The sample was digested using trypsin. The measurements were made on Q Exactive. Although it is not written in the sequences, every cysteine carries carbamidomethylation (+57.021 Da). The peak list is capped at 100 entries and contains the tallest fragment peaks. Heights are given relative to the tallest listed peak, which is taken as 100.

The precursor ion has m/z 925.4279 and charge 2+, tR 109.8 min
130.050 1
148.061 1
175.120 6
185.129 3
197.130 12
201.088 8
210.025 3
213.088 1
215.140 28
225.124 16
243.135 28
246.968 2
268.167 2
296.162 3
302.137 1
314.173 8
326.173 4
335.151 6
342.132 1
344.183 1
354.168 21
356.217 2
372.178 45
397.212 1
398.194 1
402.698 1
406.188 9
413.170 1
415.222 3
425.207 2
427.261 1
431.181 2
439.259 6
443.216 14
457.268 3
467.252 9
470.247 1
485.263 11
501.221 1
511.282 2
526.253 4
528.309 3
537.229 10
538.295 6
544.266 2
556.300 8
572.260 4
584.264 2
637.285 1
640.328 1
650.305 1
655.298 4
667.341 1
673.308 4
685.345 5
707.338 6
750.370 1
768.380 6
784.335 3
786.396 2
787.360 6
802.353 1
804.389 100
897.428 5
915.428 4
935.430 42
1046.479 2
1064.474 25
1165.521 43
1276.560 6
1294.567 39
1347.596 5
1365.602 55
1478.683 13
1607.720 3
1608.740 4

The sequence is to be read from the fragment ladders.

Neutral precursor mass: 1848.841 Da, from m/z 925.4279 at charge 2+.

y ions in order from the C-terminus, measured from water plus a proton (19.018):
y1 175.120: +156.102 = R
y2 335.151: +160.031 = C(+57.02)
y3 406.188: +71.037 = A
y4 537.229: +131.041 = M
y6 707.338: +170.109 = a gap consistent with A + V, or G + L/I
y7 804.389: +97.051 = P
y8 935.430: +131.041 = M
y9 1064.474: +129.044 = E
y10 1165.521: +101.047 = T
y11 1294.567: +129.046 = E
y12 1365.602: +71.035 = A
y13 1478.683: +113.081 = L/I
y14 1607.720: +129.037 = E
Interval from the last y ion to the full peptide (MH+): 242.13 = a gap consistent with E + L/I, or K + N

We read the b series from the N-terminus, starting from a proton (1.007):
b2 243.135: +242.128 = a gap consistent with E + L/I, or K + N
b3 372.178: +129.043 = E
b4 485.263: +113.085 = L/I
b5 556.300: +71.037 = A
b6 685.345: +129.045 = E
b7 786.396: +101.051 = T
b8 915.428: +129.032 = E
b9 1046.479: +131.051 = M

So far the sequence reads <gap 242.128>ELAETEMP<gap 170.109>MACR, with masses in place of the unread parts. Each L may be isoleucine.

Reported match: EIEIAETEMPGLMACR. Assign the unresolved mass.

- EI: calculated 242.127, observed 242.128
- GL: calculated 170.106, observed 170.109
The peptide's calculated mass is 1848.842 Da.

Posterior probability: 0.99
Ion assignments: 804.389 y(7); 1365.602 y(12); 372.178 b(3); 1165.521 y(10); 935.430 y(8); 1294.567 y(11); 215.140 a(2); 243.135 b(2); 1064.474 y(9); 354.168 b(3)-H2O; 225.124 b(2)-H2O; 443.216 internal-EIAE; 1478.683 y(13); 485.263 b(4); 537.229 y(4); 406.188 y(3); 467.252 b(4)-H2O; 556.300 b(5); 314.173 internal-EIA; 201.088 internal-AE; 1276.560 y(11)-H2O; 707.338 y(6); 768.380 b(7)-H2O; 335.151 y(2); 787.360 y(7)-NH3; 175.120 y(1); 538.295 b(5)-H2O; 1347.596 y(12)-H2O; 685.345 b(6); 897.428 b(8)-H2O; 915.428 b(8); 528.309 a(5); 1607.720 y(14); 415.222 internal-IAET; 296.162 internal-EIA-H2O; 457.268 a(4); 185.129 internal-IA; 786.396 b(7); 431.181 internal-AETE; 1046.479 b(9); 356.217 internal-IEI; 268.167 internal-PGL; 302.137 internal-AET; 470.247 internal-PGLMA; 344.183 a(3)